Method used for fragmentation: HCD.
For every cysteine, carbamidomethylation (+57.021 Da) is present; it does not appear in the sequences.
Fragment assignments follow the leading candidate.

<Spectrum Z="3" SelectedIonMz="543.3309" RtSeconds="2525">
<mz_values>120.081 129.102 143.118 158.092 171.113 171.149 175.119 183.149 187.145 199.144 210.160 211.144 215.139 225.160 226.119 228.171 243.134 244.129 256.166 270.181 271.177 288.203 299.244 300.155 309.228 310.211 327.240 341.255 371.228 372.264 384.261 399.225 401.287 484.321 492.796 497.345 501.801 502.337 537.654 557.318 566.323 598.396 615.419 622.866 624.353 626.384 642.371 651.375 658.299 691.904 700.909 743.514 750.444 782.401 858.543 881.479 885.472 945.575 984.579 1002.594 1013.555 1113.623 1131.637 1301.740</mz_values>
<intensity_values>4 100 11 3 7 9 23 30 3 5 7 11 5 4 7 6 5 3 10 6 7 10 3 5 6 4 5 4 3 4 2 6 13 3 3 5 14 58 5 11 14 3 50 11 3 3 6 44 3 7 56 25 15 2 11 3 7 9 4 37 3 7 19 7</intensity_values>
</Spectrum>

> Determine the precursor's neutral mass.
A neutral mass of 1626.971 Da follows from (m/z − 1.00728) × 3.

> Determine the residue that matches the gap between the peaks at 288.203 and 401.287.
The match is leucine or isoleucine (L/I): gap 113.084, residue mass 113.084.

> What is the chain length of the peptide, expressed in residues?
A total of 15 residues.

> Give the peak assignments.
y1 +R 175.119 | y2 +L 288.203 | y3 +I 401.287 | y4 +T 502.337 | y5 +L 615.419 | y6 +K 743.514 | y6++ 372.264 | y7 +D 858.543 | y8 +S 945.575 | y9 +G 1002.594 | y9++ 501.801 | y10 +E 1131.637 | y10++ 566.323 | y11++ +L 622.866 | y12 +G 1301.740 | y12++ 651.375 | y13++ +V 700.909 | y14++ +V 750.444 | b2 +KV 228.171 | b3 +V 327.240 | b4 +G 384.261 | b5 +L 497.345 | b6 +E 626.384 | b9 +GSD 885.472 | b10 +K 1013.555 | y1-NH3 158.092 | y2-NH3 271.177 | y4-H2O 484.321 | y5-NH3 598.396 | y9-H2O 984.579 | y9-H2O++ 492.796 | y10-H2O 1113.623 | y10-H2O++ 557.318 | y12-H2O++ 642.371 | y13-H2O++ 691.904 | b2-H2O 210.160 | b2-NH3 211.144 | b3-H2O 309.228 | b3-NH3 310.211 | a3 299.244 | parent-NH3+++ 537.654 | internal-GL-CO 143.118 | internal-GL 171.113 | internal-VV-CO 171.149 | internal-LT-CO 187.145 | internal-VV 199.144 | internal-LT 215.139 | internal-LE 243.134 | internal-DK 244.129 | internal-VVG 256.166 | internal-VGL 270.181 | internal-GLE 300.155 | internal-VGLE 399.225

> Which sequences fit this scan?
{"KVVGLEGSDKLTILR": 0.99}

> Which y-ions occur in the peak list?
y1, y2, y3, y4, y5, y6, y7, y8, y9, y10, y11, y12, y13 and y14.

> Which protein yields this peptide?
Ficolin-1 (FCN1, O00602), residues 37 to 51.

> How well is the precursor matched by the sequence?
Calculated m/z 543.3296 implies an error of +2.5 ppm.

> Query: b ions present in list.
b2, b3, b4, b5, b6, b9 and b10.